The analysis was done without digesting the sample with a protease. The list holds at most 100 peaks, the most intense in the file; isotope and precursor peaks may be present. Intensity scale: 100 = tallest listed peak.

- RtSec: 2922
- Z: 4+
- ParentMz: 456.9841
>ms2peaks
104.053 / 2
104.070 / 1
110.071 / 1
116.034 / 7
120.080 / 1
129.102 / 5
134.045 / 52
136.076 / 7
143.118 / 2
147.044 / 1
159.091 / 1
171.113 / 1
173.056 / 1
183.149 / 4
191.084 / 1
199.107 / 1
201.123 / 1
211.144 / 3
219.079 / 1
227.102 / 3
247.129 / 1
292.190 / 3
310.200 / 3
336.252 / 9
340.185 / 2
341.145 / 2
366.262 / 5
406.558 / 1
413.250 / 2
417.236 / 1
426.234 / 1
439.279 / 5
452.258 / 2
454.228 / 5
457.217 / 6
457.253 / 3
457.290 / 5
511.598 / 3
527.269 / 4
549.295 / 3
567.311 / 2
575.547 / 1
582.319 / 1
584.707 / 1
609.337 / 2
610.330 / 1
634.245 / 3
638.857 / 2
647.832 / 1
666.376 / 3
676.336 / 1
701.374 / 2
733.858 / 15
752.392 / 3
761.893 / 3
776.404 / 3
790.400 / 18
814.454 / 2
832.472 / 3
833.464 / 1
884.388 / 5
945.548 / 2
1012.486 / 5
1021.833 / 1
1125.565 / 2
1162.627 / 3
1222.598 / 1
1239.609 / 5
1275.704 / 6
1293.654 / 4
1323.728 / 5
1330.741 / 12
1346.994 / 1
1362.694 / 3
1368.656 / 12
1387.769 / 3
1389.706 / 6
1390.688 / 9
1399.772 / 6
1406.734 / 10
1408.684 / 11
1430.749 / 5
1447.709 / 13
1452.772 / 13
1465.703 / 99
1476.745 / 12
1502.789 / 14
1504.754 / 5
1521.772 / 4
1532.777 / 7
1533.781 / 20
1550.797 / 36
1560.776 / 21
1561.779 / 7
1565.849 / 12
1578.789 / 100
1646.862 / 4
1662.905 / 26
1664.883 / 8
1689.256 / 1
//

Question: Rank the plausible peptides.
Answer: LPENLKHLKDSMDGLD
Estimated confidence: almost certain
Close rivals: nothing close

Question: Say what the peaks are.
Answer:
mz,ion
134.045,y1
247.129,y2
211.144,b2
340.185,b3
454.228,b4
567.311,b5
832.472,b7
945.548,b8
1275.704,b11
1406.734,b12
1521.772,b13
1578.789,b14
116.034,y1-H2O
814.454,b7-H2O
1389.706,b12-NH3
1504.754,b13-NH3
1560.776,b14-H2O
183.149,a2
426.234,a4
1550.797,a14
341.145,int PEN
582.319,int PENLK
104.053,imm(M)
110.071,imm(H)
1561.779,b14-H2O 13C

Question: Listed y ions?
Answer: y1 and y2.

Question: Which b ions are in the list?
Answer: b2, b3, b4, b5, b7, b8, b11, b12, b13 and b14.

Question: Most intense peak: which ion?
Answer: m/z 1578.789 is identified as b14, representing the first 14 residues (LPENLKHLKDSMDG), charge 1+.